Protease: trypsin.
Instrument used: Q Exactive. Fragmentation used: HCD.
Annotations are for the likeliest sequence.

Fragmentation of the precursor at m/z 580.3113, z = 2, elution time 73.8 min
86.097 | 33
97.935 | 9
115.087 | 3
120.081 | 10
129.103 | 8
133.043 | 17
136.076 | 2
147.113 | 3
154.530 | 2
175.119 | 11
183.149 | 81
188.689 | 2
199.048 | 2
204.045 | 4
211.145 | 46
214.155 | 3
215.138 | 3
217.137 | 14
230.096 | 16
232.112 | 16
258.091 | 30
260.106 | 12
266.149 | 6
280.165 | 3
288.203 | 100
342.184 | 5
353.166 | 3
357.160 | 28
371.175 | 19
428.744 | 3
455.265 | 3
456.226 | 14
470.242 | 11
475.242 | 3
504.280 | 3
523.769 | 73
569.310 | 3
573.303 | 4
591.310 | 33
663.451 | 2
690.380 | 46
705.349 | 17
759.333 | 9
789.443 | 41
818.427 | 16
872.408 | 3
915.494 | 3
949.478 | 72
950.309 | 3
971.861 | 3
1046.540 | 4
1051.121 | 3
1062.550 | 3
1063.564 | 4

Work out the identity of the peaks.
175.119 y1, 288.203 y2, 504.280 y4, 591.310 y5, 690.380 y6, 789.443 y7, 949.478 y8, 475.242 y8^2+, 1046.540 y9, 523.769 y9^2+, 211.145 b2, 371.175 b3, 470.242 b4, 569.310 b5, 872.408 b8, 573.303 y5-H2O, 353.166 b3-H2O, 183.149 a2, 230.096 internal-PC(cam)-CO, 232.112 internal-C(cam)V-CO, 258.091 internal-PC(cam), 260.106 internal-C(cam)V, 357.160 internal-PC(cam)V, 456.226 internal-PC(cam)VV, 86.097 immonium L/I, 133.043 immonium C(cam)

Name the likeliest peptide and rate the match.
1. LPC(cam)VVSTDLR, probability 0.99

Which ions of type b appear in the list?
b2, b3, b4, b5 and b8.

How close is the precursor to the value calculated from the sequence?
By calculation the m/z is 580.3106, which means an error of +1.2 ppm.